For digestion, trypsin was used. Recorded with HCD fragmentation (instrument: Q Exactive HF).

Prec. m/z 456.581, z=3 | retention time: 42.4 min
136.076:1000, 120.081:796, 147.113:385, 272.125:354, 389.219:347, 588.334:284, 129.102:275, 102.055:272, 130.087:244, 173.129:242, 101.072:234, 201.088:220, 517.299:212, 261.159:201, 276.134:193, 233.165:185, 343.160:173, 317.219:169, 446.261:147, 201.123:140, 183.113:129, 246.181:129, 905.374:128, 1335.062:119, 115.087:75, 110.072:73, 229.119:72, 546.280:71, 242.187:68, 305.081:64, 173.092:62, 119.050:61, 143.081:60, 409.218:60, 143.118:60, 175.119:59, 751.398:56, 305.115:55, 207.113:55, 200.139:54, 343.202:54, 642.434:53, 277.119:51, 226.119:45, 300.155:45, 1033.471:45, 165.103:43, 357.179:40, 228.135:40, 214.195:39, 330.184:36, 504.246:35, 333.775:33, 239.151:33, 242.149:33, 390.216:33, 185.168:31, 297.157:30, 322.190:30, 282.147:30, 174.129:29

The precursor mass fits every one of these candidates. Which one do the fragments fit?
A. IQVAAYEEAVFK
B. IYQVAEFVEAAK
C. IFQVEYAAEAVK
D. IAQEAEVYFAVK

Option C, IFQVEYAAEAVK.

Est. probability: 99%
Identified fragments: 147.11: y1+ | 246.18: y2+ | 317.22: y3+ | 446.26: y4+ | 517.30: y5+ | 588.33: y6+ | 751.40: y7+ | 261.16: b2+ | 389.22: b3+ | 129.10: y1-H2O+ | 130.09: y1-NH3+ | 233.17: a2+ | 115.09: internal AA-CO | 143.08: internal AA | 173.09: internal AE-CO | 200.14: internal QV-CO | 201.09: internal AE | 201.12: internal VE-CO | 228.14: internal QV | 229.12: internal VE | 272.13: internal AAE | 276.13: internal FQ | 282.15: internal EAV-H2O | 300.16: internal EAV | 343.16: internal AAEA | 357.18: internal QVE | 504.25: internal FQVE | 101.07: Imm-Q | 102.06: Imm-E | 120.08: Imm-F | 136.08: Imm-Y